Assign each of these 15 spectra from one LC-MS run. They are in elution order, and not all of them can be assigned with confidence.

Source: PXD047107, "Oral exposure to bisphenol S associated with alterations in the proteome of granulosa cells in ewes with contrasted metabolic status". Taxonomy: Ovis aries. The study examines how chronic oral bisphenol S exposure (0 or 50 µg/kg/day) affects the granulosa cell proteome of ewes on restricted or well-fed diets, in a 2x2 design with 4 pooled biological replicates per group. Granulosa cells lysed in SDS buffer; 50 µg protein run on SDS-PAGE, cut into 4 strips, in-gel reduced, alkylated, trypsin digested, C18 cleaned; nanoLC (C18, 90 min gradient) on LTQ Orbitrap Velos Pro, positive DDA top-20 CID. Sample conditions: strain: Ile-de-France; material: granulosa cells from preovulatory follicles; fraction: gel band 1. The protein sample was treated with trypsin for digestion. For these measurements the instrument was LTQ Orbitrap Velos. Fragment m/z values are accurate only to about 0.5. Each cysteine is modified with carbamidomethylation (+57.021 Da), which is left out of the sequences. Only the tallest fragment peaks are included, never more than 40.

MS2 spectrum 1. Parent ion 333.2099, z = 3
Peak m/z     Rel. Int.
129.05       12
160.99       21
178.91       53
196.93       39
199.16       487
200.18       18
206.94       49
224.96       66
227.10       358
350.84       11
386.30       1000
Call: unidentified

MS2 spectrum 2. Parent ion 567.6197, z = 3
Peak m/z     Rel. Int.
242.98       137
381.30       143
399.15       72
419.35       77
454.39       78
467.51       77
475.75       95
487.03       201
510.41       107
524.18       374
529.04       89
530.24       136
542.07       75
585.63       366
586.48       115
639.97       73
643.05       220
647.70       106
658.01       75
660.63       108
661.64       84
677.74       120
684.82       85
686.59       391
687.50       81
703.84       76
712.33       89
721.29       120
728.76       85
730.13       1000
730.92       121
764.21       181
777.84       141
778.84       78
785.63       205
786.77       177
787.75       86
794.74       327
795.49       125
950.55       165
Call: (+42.01)-AESSDKLYRVEYAK
Reliability: high, 95%
Not ruled out: none
Monoisotopic mass: 1699.8417 Da; Error: -2.6 ppm; Explained intensity: 54%; Cleavages seen: 8 of 13; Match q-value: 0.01; Order not shown by the fragments: K6-V10, Y12-A13
Assigned peaks:
y3	381.30
y4	510.41
y9++	585.63
y10++	643.05
y11++	686.59
y12++	730.13
y13++	794.74
y13+++	530.24
b13++	777.84
y13-H2O++	785.63
y13-H2O+++	524.18
b4-H2O	399.15

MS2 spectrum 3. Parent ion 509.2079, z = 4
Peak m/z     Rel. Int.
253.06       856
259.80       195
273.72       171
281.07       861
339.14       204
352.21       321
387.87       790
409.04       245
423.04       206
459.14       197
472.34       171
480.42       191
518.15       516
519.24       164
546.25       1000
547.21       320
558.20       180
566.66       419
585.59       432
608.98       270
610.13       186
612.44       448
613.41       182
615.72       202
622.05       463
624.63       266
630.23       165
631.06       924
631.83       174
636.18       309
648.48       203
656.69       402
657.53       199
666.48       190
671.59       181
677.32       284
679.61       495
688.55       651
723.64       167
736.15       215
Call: unidentified

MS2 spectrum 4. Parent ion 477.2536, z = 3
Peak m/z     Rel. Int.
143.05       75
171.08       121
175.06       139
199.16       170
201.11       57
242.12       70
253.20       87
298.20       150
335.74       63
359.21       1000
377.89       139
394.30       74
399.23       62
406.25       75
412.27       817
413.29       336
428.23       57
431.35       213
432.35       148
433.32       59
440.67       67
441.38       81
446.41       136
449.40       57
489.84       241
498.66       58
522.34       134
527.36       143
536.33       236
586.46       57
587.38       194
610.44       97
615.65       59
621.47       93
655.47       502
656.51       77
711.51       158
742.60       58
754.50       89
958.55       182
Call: GITHIGYTDLPSR
Reliability: moderate, 70%
Not ruled out: none
Assigned peaks:
y1	175.06
y3	359.21
y5	587.38
b2	171.08
b5	522.34
b7	742.60
b9	958.55
b10++	536.33
y6-H2O++	335.74
y11-H2O++	621.47
b10-H2O++	527.36
a2	143.05

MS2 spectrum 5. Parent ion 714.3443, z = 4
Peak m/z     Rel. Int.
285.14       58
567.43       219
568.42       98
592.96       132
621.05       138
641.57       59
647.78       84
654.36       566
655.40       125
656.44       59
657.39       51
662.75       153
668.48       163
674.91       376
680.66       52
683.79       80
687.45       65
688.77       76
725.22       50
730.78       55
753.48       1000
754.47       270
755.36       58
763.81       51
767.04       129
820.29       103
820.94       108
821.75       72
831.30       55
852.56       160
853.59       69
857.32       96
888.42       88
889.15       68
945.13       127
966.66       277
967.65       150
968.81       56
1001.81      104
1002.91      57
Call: M(+15.99)IKDEM(+15.99)IKHDSGDQDINVVSGYISK
Reliability: high, 90%
Not ruled out: none
Monoisotopic mass: 2853.3525 Da; Error: -1.5 ppm; Explained intensity: 64%; Cleavages seen: 7 of 24; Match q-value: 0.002; Order not shown by the fragments: M1-D13, Q14-D15, G21-K25
Assigned peaks:
y5	567.43
y6	654.36
y7	753.48
y8	852.56
y9	966.66
b13++	767.04
b15++	888.42
b15+++	592.96
b16++	945.13
b17++	1001.81
b17+++	668.48
y5 isotope	568.42
y6 isotope	655.40
y7 isotope	754.47
y8 isotope	853.59
y9 isotope	967.65

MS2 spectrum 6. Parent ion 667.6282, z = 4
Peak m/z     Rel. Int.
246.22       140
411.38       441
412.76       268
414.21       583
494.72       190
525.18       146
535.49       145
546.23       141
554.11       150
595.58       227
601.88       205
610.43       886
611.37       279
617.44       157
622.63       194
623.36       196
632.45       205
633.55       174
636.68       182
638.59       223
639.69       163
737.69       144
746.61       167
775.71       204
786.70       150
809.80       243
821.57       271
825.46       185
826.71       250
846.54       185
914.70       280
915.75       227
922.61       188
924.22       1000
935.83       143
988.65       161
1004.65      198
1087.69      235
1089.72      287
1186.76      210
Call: VLARPQNKAETLDIPLSPNPVPAAR
Reliability: high, 90%
Not ruled out: none
Monoisotopic mass: 2666.4868 Da; Error: -1.2 ppm; Explained intensity: 43%; Cleavages seen: 5 of 24; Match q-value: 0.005; Order not shown by the fragments: V1-I14, P15-S17, P18-N19, P20-V21, P22-A23, A24-R25
Assigned peaks:
y2	246.22
y4	414.21
y6	610.43
y8	821.57
y8++	411.38
b14++	775.71
b17++	924.22
y10-NH3	1004.65
b10-H2O	1089.72
y6 isotope	611.37

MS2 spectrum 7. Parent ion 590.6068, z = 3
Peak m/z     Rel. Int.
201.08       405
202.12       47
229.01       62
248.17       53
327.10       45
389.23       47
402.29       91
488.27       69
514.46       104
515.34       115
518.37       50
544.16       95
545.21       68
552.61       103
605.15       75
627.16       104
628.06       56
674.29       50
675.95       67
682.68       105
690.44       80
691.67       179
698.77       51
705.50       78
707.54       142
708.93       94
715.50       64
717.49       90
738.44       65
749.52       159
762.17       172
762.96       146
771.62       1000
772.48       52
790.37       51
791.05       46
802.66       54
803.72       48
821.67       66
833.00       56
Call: unknown

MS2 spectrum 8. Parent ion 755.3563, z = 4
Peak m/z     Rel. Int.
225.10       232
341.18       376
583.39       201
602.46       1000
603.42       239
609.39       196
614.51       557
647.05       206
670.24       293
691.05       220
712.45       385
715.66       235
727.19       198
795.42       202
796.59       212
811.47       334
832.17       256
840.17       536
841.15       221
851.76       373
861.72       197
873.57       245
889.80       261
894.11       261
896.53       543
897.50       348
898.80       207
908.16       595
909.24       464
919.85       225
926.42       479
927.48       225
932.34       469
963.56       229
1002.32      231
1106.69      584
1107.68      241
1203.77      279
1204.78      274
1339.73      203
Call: unknown

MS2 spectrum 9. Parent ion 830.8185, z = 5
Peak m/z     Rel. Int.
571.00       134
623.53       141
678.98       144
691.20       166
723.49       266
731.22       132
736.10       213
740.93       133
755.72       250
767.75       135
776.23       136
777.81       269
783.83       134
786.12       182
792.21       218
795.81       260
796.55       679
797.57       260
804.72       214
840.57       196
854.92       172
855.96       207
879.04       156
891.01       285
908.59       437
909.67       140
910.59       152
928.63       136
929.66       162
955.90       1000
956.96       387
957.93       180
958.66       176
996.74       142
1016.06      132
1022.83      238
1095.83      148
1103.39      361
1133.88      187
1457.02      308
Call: unassigned

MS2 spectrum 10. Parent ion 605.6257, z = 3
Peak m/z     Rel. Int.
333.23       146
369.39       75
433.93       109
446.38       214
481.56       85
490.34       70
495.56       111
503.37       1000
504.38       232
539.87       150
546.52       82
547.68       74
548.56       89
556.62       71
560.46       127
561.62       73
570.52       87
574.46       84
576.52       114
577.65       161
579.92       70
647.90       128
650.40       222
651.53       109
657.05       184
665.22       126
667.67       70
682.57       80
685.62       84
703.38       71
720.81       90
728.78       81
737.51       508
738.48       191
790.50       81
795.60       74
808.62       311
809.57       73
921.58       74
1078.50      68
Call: not identified

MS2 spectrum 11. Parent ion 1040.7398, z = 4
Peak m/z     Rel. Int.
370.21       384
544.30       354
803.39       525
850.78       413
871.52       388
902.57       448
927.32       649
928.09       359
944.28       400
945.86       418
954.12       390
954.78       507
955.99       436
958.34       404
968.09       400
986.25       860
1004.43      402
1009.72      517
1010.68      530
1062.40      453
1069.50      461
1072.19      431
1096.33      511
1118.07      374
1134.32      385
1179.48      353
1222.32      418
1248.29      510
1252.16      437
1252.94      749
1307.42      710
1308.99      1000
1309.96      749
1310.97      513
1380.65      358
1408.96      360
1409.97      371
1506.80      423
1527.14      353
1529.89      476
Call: no confident match

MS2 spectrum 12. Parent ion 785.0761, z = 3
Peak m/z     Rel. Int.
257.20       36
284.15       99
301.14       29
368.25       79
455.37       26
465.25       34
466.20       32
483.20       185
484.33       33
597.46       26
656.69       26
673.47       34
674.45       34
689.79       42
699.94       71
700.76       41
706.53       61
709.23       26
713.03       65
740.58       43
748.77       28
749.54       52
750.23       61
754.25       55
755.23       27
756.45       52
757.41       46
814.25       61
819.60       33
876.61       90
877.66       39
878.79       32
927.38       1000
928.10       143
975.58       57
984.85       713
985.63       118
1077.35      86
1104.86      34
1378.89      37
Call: no confident match

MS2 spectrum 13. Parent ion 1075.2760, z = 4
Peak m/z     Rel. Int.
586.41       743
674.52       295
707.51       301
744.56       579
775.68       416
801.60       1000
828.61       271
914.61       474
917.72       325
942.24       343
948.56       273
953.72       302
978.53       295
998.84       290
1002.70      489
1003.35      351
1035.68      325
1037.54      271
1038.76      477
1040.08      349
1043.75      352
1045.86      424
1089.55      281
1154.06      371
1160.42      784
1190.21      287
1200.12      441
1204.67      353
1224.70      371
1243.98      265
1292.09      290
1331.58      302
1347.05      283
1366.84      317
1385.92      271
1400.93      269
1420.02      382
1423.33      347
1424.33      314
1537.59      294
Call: unknown

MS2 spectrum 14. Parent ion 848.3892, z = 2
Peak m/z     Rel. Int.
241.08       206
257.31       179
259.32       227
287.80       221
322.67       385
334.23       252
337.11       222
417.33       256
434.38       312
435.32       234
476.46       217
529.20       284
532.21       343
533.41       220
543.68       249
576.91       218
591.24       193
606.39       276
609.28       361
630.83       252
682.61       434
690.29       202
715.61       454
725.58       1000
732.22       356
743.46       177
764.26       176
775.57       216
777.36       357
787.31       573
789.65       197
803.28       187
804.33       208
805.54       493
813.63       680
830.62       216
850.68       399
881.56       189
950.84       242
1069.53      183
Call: no reliable match

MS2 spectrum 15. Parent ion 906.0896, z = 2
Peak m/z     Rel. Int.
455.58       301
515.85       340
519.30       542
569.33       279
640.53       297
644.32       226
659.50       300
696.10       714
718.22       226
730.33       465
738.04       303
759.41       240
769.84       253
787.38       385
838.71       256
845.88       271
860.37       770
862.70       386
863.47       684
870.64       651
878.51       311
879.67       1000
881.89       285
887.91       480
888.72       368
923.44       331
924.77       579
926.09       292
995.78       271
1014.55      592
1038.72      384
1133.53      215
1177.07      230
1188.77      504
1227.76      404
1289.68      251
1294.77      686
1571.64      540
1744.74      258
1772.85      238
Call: no confident match